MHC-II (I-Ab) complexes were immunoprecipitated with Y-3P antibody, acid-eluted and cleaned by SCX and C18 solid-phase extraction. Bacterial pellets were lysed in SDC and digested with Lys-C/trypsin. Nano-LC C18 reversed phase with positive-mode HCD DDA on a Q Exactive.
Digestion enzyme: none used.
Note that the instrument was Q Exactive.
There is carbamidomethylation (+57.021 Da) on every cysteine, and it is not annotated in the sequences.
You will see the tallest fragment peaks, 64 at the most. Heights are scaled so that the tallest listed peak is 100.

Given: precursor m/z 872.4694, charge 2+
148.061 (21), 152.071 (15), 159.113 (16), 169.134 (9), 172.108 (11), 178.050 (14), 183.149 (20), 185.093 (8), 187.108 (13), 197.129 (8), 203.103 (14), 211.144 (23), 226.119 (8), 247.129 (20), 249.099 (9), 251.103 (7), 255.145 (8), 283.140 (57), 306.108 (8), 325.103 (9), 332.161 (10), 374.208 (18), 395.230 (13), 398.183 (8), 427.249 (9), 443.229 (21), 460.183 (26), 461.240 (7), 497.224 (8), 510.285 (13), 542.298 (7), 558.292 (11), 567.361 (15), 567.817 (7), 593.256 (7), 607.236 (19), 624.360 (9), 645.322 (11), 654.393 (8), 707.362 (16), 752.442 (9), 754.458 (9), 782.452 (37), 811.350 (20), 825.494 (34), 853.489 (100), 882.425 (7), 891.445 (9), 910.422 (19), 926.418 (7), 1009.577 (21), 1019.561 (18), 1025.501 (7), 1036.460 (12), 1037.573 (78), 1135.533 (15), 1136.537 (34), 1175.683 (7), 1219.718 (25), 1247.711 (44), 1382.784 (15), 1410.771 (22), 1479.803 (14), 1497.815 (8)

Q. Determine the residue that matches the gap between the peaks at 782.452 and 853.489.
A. The residue mass of alanine (A) is 71.037, which matches the gap of 71.037.

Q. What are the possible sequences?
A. TPRVLSQAPSPLYSVE - 99%

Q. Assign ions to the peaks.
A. 853.489 = b8 | 1037.573 = b10 | 1247.711 = b12 | 782.452 = b7 | 825.494 = a8 | 1219.718 = a12 | 211.144 = int(PL) | 1410.771 = b13 | 1009.577 = a10 | 148.061 = y1 | 183.149 = int(PL-CO) | 247.129 = y2 | 1019.561 = b10-H2O | 374.208 = int(PLY) | 707.362 = y6 | 159.113 = int(SV-CO) | 1382.784 = a13 | 567.361 = b5 | 1479.803 = b14-H2O | 395.230 = int(PSPL) | 187.108 = int(SV) | 510.285 = b10-H2O²⁺ | 558.292 = int(PSPLY) | 645.322 = int(PSPLYS) | 624.360 = b12²⁺ | 427.249 = b8²⁺ | 891.445 = y8 | 754.458 = a7 | 185.093 = int(PS) | 1497.815 = b14 | 497.224 = y4 | 654.393 = b6 | 567.817 = b11²⁺ | 461.240 = int(SPLY) | 251.103 = int(YS)

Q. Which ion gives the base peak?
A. That's b8 at m/z 853.489, in other words the first 8 residues (TPRVLSQA), charge 1+.